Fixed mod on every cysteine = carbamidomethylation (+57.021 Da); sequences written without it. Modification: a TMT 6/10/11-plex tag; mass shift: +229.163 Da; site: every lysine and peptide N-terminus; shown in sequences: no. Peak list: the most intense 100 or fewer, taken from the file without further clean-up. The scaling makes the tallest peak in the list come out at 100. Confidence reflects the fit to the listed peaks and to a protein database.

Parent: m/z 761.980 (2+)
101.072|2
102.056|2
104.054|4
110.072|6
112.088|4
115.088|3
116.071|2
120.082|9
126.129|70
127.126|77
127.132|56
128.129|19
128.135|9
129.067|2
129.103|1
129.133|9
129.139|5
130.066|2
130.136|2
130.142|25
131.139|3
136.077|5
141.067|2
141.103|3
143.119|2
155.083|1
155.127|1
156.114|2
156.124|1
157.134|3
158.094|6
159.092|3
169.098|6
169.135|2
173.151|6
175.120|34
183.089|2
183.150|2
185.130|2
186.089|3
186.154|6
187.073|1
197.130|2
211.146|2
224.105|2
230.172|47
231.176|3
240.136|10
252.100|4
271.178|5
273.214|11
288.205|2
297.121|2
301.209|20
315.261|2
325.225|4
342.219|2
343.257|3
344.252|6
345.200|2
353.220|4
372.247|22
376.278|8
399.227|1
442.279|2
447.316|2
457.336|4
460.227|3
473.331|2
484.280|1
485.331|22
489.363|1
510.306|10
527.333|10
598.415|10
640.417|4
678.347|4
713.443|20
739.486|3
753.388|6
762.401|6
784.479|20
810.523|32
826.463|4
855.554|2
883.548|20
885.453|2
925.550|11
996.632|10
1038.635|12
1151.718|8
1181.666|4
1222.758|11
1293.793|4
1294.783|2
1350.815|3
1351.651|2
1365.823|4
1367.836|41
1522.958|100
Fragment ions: y1 +R at 175.120 | y2 +I at 288.205 | y5 +PAA at 527.333 | y6 +I at 640.417 | y7 +V at 739.486 | y8 +A at 810.523 | y9 +D at 925.550 | y10 +I at 1038.635 | y11 +L at 1151.718 | y12 +A at 1222.758 | b1 +A at 301.209 | b2 +A at 372.247 | b3 +L at 485.331 | b4 +I at 598.415 | b5 +D at 713.443 | b6 +A at 784.479 | b7 +V at 883.548 | b8 +I at 996.632 | y1-NH3 at 158.094 | y2-NH3 at 271.178 | y3-NH3 at 342.219 | y5-NH3 at 510.306 | a1 at 273.214 | a2 at 344.252 | a3 at 457.336 | a7 at 855.554 | prec at 1522.958 | internal-PA-CO at 141.103 | internal-AL-CO at 157.134 | internal-PA at 169.098 | internal-IP-CO at 183.150 | internal-AL at 185.130 | internal-DA at 187.073 | internal-IP at 211.146 | internal-PAA at 240.136 | internal-IPAA at 353.220 | internal-IDAV at 399.227 | immonium R-NH3 at 112.088 | cleaved tag at 230.172 | tag reporter at 126.129 | tag reporter at 127.126 | tag reporter at 127.132 | tag reporter at 128.129 | tag reporter at 128.135 | tag reporter at 129.133 | tag reporter at 129.139 | tag reporter at 130.136 | tag reporter at 130.142 | tag reporter at 131.139 | cleaved tag iso1 at 231.176
Top hit: AALIDAVIPAAIR - 99%
Mods: only the fixed ones | Molecular formula: C67[13C]4H124N17[15N]O18 | Matched intensity: 80% | Bonds covered: 10 of 12 | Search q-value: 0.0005 | Protein: Glycine dehydrogenase (decarboxylating) (gcvP, Q0K5P3) | Precursor neutral mass: 1521.945 Da

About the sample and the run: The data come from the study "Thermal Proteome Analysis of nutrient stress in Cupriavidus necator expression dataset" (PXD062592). Sample organism: Cupriavidus necator H16. Recorded for this sample: strain: H16; material: cells. The digesting enzyme was trypsin. Instrument | Q Exactive. Processing: isotope clusters collapsed and converted to charge 1; other peaks left as measured.